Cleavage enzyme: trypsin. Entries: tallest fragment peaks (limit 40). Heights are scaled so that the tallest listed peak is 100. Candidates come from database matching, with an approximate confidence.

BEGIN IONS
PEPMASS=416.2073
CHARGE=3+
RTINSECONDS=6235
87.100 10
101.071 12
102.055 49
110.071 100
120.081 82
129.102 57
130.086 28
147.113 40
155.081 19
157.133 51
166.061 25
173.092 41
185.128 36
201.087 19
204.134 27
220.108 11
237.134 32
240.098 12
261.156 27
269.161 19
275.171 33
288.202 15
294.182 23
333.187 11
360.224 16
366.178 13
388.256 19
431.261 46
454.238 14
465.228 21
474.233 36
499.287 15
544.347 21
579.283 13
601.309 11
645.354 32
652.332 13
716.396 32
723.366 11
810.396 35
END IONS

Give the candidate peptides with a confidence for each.
AEVHSATEQFK (prob. 0.99)

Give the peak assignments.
{"y1": 147.11, "y2": 294.18, "y5": 652.33, "y6": 723.37, "y7": 810.40, "y8²⁺": 474.23, "b2": 201.09, "y1-H2O": 129.10, "y1-NH3": 130.09, "y8-H2O²⁺": 465.23, "y10-H2O²⁺": 579.28, "a2": 173.09, "int VH": 237.13, "int EVH": 366.18, "imm. Q": 101.07, "imm. E": 102.06, "imm. H": 110.07, "imm. F": 120.08}

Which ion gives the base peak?
At m/z 110.071 the ion is imm. H, which denotes the immonium ion of histidine.